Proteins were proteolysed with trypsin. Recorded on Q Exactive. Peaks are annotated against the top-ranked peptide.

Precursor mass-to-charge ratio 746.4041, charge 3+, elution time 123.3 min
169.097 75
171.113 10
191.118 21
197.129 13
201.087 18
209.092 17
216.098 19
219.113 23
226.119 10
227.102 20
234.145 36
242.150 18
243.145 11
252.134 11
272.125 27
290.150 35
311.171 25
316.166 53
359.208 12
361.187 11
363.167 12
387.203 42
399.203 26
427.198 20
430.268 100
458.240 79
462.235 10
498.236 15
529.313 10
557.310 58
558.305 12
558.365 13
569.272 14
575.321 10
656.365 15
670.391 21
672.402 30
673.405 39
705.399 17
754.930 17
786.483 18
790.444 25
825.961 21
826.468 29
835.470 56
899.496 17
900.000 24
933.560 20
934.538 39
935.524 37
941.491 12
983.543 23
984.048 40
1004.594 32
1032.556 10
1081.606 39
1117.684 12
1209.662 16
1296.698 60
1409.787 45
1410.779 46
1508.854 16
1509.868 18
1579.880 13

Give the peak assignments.
234.145 (y2 +SK) | 430.268 (y4 +PV) | 558.365 (y5 +K) | 672.402 (y6 +N) | 835.470 (y7 +Y) | 934.538 (y8 +V) | 1081.606 (y9 +F) | 1209.662 (y10 +Q) | 1296.698 (y11 +S) | 1409.787 (y12 +L) | 705.399 (y12++) | 1508.854 (y13 +V) | 754.930 (y13++) | 1579.880 (y14 +A) | 790.444 (y14++) | 825.961 (y15++ +A) | 899.496 (y16++ +F) | 983.543 (y18++ +PA) | 272.125 (b3 +AAE) | 569.272 (b6-H2O) | 242.150 (int. AAV) | 290.150 (int. AFA) | 316.166 (int. PAF) | 361.187 (int. AFAA) | 363.167 (int. SQF) | 387.203 (int. PAFA) | 458.240 (int. PAFAA) | 462.235 (int. SQFV) | 557.310 (int. PAFAAV) | 826.468 (y15++ isotope) | 900.000 (y16++ isotope) | 984.048 (y18++ isotope) | 1410.779 (y12 isotope) | 1509.868 (y13 isotope)

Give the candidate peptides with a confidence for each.
1. AAEPAFAAVLSQFVYNKPVSK [0.99]

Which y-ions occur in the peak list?
y2, y4, y5, y6, y7, y8, y9, y10, y11, y12, y13, y14, y15, y16 and y18.